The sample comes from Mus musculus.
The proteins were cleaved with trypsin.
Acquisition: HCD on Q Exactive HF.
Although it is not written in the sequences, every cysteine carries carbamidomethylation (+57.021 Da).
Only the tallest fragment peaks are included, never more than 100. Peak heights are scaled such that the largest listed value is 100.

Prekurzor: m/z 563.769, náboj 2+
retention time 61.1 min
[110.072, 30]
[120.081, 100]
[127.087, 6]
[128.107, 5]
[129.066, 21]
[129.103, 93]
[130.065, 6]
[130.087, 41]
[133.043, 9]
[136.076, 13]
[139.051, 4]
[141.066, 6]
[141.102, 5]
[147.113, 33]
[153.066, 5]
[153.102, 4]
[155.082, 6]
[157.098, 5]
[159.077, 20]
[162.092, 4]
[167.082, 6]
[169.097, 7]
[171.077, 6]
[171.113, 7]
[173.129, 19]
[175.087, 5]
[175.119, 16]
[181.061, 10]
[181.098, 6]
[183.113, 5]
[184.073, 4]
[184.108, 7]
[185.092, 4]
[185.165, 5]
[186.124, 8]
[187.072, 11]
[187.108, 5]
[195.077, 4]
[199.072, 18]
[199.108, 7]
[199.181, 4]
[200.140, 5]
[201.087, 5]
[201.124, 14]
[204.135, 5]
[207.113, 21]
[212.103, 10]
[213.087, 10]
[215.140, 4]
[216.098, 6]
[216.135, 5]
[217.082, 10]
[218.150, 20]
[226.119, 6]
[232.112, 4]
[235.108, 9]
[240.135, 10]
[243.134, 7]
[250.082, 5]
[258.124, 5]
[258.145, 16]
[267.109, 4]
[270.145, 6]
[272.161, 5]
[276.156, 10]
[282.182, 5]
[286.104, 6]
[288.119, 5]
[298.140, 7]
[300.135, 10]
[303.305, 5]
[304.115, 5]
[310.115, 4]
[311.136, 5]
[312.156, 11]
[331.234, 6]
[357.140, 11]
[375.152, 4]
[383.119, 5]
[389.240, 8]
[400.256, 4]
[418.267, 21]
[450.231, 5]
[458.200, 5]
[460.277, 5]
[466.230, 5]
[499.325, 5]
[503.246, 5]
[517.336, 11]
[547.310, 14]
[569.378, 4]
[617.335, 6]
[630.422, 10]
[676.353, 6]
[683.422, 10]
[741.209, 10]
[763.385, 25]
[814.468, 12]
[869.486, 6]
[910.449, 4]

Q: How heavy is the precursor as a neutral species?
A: 1125.523 Da; that is (m/z − 1.00728) times 2.

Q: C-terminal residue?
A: Residue: lysine (K).

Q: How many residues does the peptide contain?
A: The peptide has 10 residues.

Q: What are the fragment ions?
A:
imm(F) 120.081
y1-18 129.103
y1-17 130.087
y1 147.113
b2-18 199.072
b2 217.082
y2-18 258.145
internal SAL 272.161
y2 276.156
internal SES-18 286.104
internal ESA 288.119
internal SES 304.115
internal SESA 375.152
y3 389.240
y4 460.277
y5 547.310
y6 676.353
y7 763.385
y8 910.449

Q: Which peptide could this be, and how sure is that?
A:
1. (+42.01)-SSFSESALEK 99%

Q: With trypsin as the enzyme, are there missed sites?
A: None present.

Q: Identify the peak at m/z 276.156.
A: m/z 276.156: y2, the last 2 residues (EK), charge 1+.

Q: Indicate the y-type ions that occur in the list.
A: y1, y2, y3, y4, y5, y6, y7 and y8.

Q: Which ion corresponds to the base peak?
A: The m/z 120.081 peak is imm(F), meaning the immonium ion of phenylalanine.